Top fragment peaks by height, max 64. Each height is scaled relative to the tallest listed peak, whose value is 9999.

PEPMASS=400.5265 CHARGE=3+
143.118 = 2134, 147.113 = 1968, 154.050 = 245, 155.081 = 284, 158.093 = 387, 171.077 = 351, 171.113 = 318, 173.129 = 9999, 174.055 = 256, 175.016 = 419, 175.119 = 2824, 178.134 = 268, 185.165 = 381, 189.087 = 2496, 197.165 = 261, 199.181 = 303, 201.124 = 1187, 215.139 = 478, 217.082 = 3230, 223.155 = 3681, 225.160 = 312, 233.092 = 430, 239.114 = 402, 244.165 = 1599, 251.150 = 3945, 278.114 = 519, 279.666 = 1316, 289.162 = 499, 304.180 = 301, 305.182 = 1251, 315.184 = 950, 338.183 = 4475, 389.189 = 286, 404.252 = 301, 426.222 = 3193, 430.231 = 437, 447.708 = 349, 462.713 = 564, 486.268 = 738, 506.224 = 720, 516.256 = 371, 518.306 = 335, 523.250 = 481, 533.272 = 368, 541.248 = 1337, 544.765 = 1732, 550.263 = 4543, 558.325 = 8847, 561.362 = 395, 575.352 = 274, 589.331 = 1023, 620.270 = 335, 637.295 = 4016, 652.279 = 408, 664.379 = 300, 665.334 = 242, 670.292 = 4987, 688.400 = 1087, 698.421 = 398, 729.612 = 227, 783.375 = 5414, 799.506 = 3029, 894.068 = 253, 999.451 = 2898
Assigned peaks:
175.119	y1
289.162	y2
426.222	y3
541.248	y4
670.292	y5
783.375	y6
999.451	y8
201.124	b2
158.093	y1-17
652.279	y5-18
447.708	y7-18^2
173.129	a2
Likeliest peptide: SISEIEDHNR (99%)
Precursor error: -0.1 ppm; Matched intensity: 34%; Bonds covered: 7 of 9; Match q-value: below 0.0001; Protein: Microtubule cross-linking factor 1 (Mtcl1, Q3UHU5); Location: 643-652; Organism: Mus musculus; Order not fixed by the main ion series: S1-I2, S3-E4

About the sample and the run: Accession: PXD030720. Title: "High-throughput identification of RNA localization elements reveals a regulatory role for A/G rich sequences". Species: Mus musculus. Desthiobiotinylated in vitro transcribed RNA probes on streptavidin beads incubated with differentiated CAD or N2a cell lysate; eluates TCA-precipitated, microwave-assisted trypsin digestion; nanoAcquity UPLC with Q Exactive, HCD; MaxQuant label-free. Sample details: material: RNA pull-down eluate from differentiated neuronal cell lysate; extract: desthiobiotinylated RNA affinity purification. Peptides were produced with trypsin as the protease. Which instrument? Q Exactive HF. Fragment m/z values are singly charged equivalents where a charge could be assigned, and as recorded otherwise.